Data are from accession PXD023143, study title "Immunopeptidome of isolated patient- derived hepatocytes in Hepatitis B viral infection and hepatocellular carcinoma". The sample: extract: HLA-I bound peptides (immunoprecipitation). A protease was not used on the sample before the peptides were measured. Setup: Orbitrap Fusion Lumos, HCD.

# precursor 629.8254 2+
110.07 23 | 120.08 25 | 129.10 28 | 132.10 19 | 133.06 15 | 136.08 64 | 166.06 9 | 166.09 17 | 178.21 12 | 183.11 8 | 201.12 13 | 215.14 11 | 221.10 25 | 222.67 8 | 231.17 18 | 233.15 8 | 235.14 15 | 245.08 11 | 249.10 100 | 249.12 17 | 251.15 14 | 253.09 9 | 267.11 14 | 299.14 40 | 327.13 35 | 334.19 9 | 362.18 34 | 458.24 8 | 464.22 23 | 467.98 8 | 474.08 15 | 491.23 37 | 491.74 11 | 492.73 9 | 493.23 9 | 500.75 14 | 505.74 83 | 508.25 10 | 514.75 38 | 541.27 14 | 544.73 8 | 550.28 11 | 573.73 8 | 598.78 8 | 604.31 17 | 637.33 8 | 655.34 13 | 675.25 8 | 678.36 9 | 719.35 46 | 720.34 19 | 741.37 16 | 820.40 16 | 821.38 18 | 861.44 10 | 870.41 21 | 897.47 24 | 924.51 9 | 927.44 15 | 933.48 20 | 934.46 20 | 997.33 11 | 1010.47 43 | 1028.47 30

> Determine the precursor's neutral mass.
The expression (m/z − 1.00728) × 2 evaluates to 1257.636 Da.

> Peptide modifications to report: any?
Yes. Reportable: cyclisation to pyroglutamate on the N-terminus.

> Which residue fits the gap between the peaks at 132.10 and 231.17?
Measured gap 99.07 versus residue mass 99.07: a match to valine (V).

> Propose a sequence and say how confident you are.
(-17.03)-QHIEIHEGTVL - 0.99

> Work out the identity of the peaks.
249.10 -> b2 | 505.74 -> b9-H2O(2+) | 1010.47 -> b9-H2O | 514.75 -> b9(2+) | 491.23 -> b4 | 362.18 -> b3 | 1028.47 -> b9 | 221.10 -> a2 | 897.47 -> y8 | 110.07 -> Imm-H | 464.22 -> b8(2+) | 870.41 -> b7 | 132.10 -> y1 | 231.17 -> y2 | 604.31 -> b5 | 741.37 -> b6 | 927.44 -> b8 | 251.15 -> int HI | 267.11 -> int HE | 201.12 -> int TV | 655.34 -> y6 | 334.19 -> a3 | 637.33 -> y6-H2O | 183.11 -> int TV-H2O